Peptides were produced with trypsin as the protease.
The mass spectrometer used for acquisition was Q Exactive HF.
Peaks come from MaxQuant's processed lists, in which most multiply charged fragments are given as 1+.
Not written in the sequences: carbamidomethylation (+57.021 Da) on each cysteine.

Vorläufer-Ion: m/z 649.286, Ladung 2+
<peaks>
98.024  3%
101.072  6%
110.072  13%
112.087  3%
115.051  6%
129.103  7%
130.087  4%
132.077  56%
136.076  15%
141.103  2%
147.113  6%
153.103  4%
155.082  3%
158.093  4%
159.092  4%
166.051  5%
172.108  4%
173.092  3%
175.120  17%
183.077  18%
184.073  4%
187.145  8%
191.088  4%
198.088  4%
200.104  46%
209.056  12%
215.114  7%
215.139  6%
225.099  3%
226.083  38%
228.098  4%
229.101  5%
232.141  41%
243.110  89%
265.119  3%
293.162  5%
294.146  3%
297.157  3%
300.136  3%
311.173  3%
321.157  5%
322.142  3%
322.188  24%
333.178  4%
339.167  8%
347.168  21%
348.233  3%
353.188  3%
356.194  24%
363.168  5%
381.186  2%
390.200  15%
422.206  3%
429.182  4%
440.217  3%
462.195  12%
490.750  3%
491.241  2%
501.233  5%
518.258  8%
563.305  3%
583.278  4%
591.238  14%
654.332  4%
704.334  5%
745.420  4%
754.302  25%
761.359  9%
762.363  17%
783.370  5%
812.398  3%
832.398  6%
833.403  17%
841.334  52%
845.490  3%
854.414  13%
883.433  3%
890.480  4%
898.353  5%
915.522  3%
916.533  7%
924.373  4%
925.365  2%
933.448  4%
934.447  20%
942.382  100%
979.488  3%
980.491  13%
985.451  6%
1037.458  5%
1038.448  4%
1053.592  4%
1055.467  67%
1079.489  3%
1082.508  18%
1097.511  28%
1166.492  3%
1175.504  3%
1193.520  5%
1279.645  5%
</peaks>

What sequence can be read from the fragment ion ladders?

A precursor at m/z 649.286 with charge 2+ means a neutral mass of 1296.557 Da.

y ions, from the C-terminus, starting at water plus a proton (19.018):
y1 175.120: +156.102 = R
y2 232.141: +57.021 = G
y3 347.168: +115.027 = D
y4 462.195: +115.027 = D
y5 591.238: +129.043 = E
y6 754.302: +163.064 = Y
y7 841.334: +87.032 = S
y8 942.382: +101.048 = T
y9 1055.467: +113.085 = L/I
Gap from the last y ion to MH+: 242.10 = tentatively N + Q, order unknown

b ions, from the N-terminus, starting at a proton (1.007):
b2 243.110: +242.103 = tentatively N + Q, order unknown
b3 356.194: +113.084 = L/I

Partial sequence: <gap 242.103>LTSYEDDGR. L = Leu or Ile.

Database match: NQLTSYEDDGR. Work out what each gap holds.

242.103: NQ, 242.102 by calculation
The whole peptide comes to 1296.558 Da, against 1296.557 measured.

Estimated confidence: firm
What each peak is: immonium Q 101.072; immonium R-NH3 112.087; immonium Y 136.076; y1-NH3 158.093; y1 175.120; internal LT-CO 187.145; a2 215.114; internal LT 215.139; b2-H2O 225.099; b2-NH3 226.083; y2 232.141; b2 243.110; b3-NH3 339.167; y3 347.168; b3 356.194; b4-NH3 440.217; y4 462.195; y5 591.238; y6 754.302; y7 841.334; y8-H2O 924.373; y8 942.382; y9-H2O 1037.458; y9-NH3 1038.448; y9 1055.467; y10-NH3 1166.492